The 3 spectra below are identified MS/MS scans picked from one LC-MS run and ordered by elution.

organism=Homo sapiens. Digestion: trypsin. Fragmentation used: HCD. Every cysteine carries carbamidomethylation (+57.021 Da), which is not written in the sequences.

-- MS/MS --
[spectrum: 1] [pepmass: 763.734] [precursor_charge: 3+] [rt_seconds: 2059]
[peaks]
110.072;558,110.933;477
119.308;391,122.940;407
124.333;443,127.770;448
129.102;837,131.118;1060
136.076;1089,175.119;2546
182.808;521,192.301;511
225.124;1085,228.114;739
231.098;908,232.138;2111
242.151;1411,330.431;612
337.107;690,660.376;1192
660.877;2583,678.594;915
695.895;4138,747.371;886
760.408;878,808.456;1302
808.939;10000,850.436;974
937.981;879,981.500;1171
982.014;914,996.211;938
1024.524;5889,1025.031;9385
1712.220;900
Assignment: LQSSQEPEAPPPRDVALLQ(deam)GR
Reliability: 0.90
Other contenders: -
Explained peaks: 175.119 (y1) | 225.124 (b2-NH3) | 232.138 (y2) | 242.151 (b2) | 660.376 (y12 2+) | 695.895 (y13 2+) | 760.408 (y14 2+) | 808.939 (y15 2+) | 1024.524 (y19 2+) | 1025.031 (y19 2+ 13C)

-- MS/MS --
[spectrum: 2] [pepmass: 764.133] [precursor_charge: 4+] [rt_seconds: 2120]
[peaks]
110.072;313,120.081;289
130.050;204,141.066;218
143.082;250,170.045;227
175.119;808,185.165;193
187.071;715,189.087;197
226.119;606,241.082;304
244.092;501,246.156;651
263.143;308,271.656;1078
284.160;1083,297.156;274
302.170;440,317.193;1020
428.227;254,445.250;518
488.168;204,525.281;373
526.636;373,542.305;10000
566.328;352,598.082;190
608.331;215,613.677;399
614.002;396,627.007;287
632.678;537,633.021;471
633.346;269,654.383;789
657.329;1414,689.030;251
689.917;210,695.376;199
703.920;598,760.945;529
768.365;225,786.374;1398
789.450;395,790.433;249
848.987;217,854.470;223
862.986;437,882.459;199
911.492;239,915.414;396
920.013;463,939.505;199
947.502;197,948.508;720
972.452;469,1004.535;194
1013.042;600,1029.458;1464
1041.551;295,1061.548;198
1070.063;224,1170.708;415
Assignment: STIVKQMRILHVNGFNGEGGEEDPQAAR
Reliability: 0.99
Other contenders: -
Explained peaks: 110.072 (imm H) | 120.081 (imm F) | 143.082 (internal AA) | 175.119 (y1) | 187.071 (internal GE) | 189.087 (b2) | 226.119 (internal PQ) | 244.092 (internal GEG) | 246.156 (y2) | 263.143 (y5-NH3 2+) | 271.656 (y5 2+) | 284.160 (b3-H2O) | 297.156 (internal PQA) | 302.170 (b3) | 317.193 (y3) | 428.227 (y4-NH3) | 445.250 (y4) | 525.281 (y5-NH3) | 526.636 (b14 3+) | 542.305 (y5) | 613.677 (b16 3+) | 632.678 (b17 3+) | 654.383 (b11 2+) | 657.329 (y6) | 703.920 (b12 2+) | 760.945 (b13 2+) | 768.365 (y7-H2O) | 786.374 (y7) | 789.450 (b14 2+) | 854.470 (b15-NH3 2+) | 862.986 (b15 2+) | 911.492 (b16-NH3 2+) | 915.414 (y8) | 920.013 (b16 2+) | 939.505 (b17-H2O 2+) | 948.508 (b17 2+) | 972.452 (y9) | 1004.535 (b18-NH3 2+) | 1013.042 (b18 2+) | 1029.458 (y10) | 1041.551 (b19 2+) | 1061.548 (b20-NH3 2+) | 1070.063 (b20 2+) | 1170.708 (b10)

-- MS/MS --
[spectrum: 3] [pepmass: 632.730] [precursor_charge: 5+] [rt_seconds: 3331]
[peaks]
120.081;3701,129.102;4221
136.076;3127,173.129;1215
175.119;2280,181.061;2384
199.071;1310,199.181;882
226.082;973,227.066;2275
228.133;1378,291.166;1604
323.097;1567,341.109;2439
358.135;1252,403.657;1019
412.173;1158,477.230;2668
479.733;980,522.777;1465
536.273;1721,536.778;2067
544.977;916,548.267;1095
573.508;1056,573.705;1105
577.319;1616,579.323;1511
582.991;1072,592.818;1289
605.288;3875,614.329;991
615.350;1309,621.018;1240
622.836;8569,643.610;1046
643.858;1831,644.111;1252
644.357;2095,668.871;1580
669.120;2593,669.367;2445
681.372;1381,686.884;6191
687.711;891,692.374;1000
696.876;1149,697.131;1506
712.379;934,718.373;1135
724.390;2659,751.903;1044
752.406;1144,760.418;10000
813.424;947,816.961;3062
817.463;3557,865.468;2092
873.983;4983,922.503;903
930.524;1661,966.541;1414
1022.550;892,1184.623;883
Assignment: EDNQTNRLQEALNLFKSIWNNRWLR as its M+1 isotope
Reliability: 0.90
Other contenders: -
Explained peaks: 120.081 (imm F) | 175.119 (y1) | 227.066 (b2-H2O) | 228.133 (internal LN) | 341.109 (b3-H2O) | 358.135 (internal DNQ) | 477.230 (b8-H2O 2+) | 522.777 (y7 2+) | 544.977 (y12 3+) | 579.323 (y8 2+) | 582.991 (y13 3+) | 614.329 (y9-NH3 2+) | 622.836 (y9 2+) | 686.884 (y10 2+) | 751.903 (y11-NH3 2+) | 752.406 (y11-NH3 2+ 13C) | 760.418 (y11 2+) | 816.961 (y12 2+) | 817.463 (y12 2+ 13C) | 865.468 (y13-NH3 2+) | 873.983 (y13 2+) | 930.524 (y14 2+)